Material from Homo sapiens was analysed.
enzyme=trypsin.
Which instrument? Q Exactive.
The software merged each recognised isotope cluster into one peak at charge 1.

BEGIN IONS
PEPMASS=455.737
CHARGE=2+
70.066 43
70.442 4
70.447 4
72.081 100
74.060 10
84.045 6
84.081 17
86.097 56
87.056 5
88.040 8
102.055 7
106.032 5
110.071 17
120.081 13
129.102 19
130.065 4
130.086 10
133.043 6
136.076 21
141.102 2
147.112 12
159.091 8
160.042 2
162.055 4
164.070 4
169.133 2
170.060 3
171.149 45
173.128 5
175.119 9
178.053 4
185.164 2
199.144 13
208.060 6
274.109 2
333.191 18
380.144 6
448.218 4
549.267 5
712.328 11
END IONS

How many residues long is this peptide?
7 residues.

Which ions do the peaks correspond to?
{"y1+ +K": 147.112, "y2+ +W": 333.191, "y3+ +D": 448.218, "y4+ +T": 549.267, "y5+ +Y": 712.328, "b2+ +VV": 199.144, "y1-H2O+": 129.102, "y1-NH3+": 130.086, "a2+": 171.149, "int YTD": 380.144, "imm. V": 72.081, "imm. T": 74.060, "imm. K-NH3": 84.081, "imm. D": 88.040, "imm. Y": 136.076, "imm. W": 159.091}

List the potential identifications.
#1 VVYTDWK	99%